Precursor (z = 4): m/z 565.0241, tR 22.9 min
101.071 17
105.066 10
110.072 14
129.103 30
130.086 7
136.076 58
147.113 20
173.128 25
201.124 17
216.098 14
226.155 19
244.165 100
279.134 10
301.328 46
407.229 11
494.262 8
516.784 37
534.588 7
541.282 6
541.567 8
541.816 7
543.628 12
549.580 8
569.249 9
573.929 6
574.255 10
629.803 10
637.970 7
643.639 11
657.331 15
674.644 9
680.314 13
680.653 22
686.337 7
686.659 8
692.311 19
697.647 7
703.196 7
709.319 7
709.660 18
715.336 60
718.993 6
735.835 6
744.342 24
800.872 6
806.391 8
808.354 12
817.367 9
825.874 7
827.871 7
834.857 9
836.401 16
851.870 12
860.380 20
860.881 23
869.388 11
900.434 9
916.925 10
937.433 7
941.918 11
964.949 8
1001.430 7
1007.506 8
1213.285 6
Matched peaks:
- Q immonium, 101.071
- H immonium, 110.072
- y1-H2O, 129.103
- y1-NH3, 130.086
- Y immonium, 136.076
- y1, 147.113
- a2, 173.128
- b2, 201.124
- internal SQ, 216.098
- y2-H2O, 226.155
- y2, 244.165
- y3, 407.229
- y4, 494.262
- y9²⁺, 569.249
- y15³⁺, 643.639
- y5, 657.331
- y17³⁺, 715.336
- b13²⁺, 800.872
- y13²⁺, 836.401
- y14²⁺, 900.434
- b15-H2O²⁺, 916.925
- y15²⁺, 964.949
Leading candidate: LSQEQHRIQHNNDYSYPK
Probability: 99%
Monoisotopic mass: 2256.0672 Da | Mass error: +0.0 ppm | Intensity explained: 50% | Bond coverage: 11 of 17 | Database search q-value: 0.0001 | From protein: Trafficking protein particle complex 8 (Trappc8, A0A286YCX6) | Neutral mass: 2256.067 Da | Order taken from the database: H6-Q9, H10-D13

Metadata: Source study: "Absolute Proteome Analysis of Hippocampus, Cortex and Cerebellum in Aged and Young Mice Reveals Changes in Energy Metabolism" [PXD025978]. The biological source of the sample is Mus musculus. Conditions of this sample: strain: C57BL/10J; extract: SDS lysate, MED FASP LysC and trypsin digest. Proteins were cut into peptides with trypsin. The fragmentation method was HCD, and the measurements were made on Q Exactive HF.